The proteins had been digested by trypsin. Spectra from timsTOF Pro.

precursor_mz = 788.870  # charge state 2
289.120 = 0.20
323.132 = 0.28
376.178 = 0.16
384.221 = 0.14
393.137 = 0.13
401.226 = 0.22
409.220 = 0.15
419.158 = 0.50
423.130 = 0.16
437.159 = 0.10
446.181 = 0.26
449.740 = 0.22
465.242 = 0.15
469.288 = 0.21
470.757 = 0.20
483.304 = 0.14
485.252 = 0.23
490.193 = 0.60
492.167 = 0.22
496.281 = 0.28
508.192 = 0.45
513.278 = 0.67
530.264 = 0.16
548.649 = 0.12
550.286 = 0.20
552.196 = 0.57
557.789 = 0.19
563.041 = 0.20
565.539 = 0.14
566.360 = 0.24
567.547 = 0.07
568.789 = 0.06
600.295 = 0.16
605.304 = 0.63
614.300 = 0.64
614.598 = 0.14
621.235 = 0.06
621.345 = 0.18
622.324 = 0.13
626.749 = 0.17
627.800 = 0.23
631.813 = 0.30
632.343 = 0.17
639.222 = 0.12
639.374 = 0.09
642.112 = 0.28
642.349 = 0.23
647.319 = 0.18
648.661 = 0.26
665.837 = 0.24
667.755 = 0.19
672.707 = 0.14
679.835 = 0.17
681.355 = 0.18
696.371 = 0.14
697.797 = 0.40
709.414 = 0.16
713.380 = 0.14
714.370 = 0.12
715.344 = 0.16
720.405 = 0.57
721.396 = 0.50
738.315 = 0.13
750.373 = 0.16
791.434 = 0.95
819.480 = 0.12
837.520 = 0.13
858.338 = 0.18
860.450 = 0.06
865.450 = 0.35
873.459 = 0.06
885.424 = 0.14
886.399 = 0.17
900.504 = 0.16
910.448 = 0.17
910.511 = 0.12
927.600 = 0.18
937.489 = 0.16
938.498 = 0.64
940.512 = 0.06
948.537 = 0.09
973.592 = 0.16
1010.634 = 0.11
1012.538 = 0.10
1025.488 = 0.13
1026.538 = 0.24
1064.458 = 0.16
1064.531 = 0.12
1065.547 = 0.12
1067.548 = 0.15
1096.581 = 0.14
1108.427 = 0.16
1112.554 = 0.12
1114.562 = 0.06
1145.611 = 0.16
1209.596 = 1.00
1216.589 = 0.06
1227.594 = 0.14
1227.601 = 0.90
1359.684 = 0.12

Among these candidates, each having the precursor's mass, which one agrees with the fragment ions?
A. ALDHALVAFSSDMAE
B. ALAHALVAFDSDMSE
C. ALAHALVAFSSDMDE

A = ALDHALVAFSSDMAE. Per candidate, the matched b and y ions number 12 for A, 2 for B and 1 for C.

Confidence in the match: high
Peak labels: y5 (552.196), y6 (639.222), b6 (621.345), b7 (720.405), b8 (791.434), b9 (938.498), b10^2+ (513.278), b11 (1112.554), b12 (1227.601), b12^2+ (614.300), b13^2+ (679.835), b14^2+ (715.344), b12-H2O (1209.596), b12-H2O^2+ (605.304), a9 (910.511)